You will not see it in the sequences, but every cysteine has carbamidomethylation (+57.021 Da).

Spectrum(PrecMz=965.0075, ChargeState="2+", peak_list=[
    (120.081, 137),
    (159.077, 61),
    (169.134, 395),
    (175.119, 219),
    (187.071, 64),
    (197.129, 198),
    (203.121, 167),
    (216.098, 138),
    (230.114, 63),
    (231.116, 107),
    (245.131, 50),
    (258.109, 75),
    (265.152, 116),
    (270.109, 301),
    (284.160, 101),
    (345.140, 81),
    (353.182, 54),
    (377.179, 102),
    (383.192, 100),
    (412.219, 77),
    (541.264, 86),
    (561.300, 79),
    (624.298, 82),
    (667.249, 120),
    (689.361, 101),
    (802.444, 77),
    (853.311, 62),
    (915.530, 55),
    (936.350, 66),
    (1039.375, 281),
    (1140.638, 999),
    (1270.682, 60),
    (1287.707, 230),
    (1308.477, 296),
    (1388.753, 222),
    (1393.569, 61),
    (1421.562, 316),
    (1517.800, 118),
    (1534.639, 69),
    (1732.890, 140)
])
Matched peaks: 175.119 is y1; 377.179 is y3; 561.300 is y5; 689.361 is y6; 802.444 is y7; 915.530 is y8; 1140.638 is y10; 1287.707 is y11; 1388.753 is y12; 1517.800 is y13; 1732.890 is y15; 197.129 is b2; 284.160 is b3; 412.219 is b4; 541.264 is b5; 1270.682 is y11-NH3; 624.298 is b6-H2O; 169.134 is a2; 216.098 is internal SQ; 230.114 is internal QE-CO; 245.131 is internal FP; 258.109 is internal QE; 345.140 is internal SQE; 120.081 is imm(F)
Assignment: PVSQETFPQLIQALSDR (99%)
Calculated mass: 1928.0003 Da | Matched intensity: 63% | Neutral mass: 1928.000 Da | Order not fixed by the main ion series: P1-V2, P8-Q9, A13-L14, S15-D16

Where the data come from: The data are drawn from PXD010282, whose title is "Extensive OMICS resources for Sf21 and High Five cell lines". The study's record names Spodoptera frugiperda and Trichoplusia ni. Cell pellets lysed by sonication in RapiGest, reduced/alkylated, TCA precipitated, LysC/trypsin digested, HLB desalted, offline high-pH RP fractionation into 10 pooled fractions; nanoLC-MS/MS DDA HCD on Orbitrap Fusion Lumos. Sample details: strain: Sf21; material: cells; extract: tryptic peptides, high pH reversed-phase prefractionated; method: MaxQuant Andromeda peak list, HCD FTMS. Protease: trypsin. Processing: isotope clusters collapsed and converted to charge 1; other peaks left as measured.